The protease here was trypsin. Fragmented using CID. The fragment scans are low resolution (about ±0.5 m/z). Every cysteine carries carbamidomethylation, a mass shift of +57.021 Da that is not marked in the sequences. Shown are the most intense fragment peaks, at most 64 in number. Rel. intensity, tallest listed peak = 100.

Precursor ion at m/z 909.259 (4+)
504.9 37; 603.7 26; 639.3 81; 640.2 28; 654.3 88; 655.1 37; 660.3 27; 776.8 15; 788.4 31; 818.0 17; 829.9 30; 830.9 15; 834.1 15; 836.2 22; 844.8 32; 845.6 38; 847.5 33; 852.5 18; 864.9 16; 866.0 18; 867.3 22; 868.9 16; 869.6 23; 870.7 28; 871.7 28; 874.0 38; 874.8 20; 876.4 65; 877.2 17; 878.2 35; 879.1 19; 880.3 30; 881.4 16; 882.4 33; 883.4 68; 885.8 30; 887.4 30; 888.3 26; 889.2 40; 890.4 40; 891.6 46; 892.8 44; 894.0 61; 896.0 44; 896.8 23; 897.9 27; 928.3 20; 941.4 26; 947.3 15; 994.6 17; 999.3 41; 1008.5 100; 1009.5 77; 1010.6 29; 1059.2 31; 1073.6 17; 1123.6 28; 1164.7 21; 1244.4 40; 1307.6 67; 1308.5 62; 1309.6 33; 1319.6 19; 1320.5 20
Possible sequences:
1. LLPMAIQIQPPNPSSPAPTLFLPSDPPLAWLLAK: toss-up
Observed mass: 3633.007 Da
Assigned peaks:
y9 or b9: 1008.5
b6: 639.3
y12: 1307.6
y12 isotope: 1308.5
y9^2 or b9^2: 504.9
b17^2: 878.2
b8: 880.3
b6 isotope: 640.2
y10: 1123.6
b17-H2O^2: 869.6
a8: 852.5
b8 isotope: 881.4